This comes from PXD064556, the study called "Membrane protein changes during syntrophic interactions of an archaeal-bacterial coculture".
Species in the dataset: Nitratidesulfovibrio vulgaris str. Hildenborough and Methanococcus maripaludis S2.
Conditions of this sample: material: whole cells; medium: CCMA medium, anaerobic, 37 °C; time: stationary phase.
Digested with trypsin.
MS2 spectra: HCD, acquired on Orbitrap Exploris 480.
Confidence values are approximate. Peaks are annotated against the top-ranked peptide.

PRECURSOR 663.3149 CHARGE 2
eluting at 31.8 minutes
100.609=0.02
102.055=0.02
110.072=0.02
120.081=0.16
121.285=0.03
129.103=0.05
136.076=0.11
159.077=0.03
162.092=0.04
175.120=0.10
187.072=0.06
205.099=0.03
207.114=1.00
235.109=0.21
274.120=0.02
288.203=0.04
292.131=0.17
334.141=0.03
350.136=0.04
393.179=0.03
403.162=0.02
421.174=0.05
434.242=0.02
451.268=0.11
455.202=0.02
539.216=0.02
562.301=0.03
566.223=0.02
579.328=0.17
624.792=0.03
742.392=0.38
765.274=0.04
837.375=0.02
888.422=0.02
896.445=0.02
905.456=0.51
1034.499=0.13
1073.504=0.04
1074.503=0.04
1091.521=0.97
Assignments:
102.055 → Imm-E
120.081 → Imm-F
136.076 → Imm-Y
159.077 → int GE-CO
175.120 → y1
187.072 → int GE
205.099 → int FG
207.114 → a2
235.109 → b2
274.120 → b3-H2O
288.203 → y2
292.131 → b3
334.141 → int FGE
350.136 → int GEY
393.179 → a4
403.162 → b4-H2O
421.174 → b4
434.242 → y3-NH3
451.268 → y3
562.301 → y4-NH3
566.223 → b5-H2O
579.328 → y4
742.392 → y5
888.422 → y6-NH3
905.456 → y6
1034.499 → y7
1073.504 → y8-H2O
1074.503 → y8-NH3
1091.521 → y8
Possible peptides:
* SFGEYYQYLR (prob. 99%)
PTMs: none
Calculated mass: 1324.6088 Da
Error: +4.9 ppm
Intensity explained: 93%
Bond coverage: 8 of 9
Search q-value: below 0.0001
Stretches of unproven order: S1-F2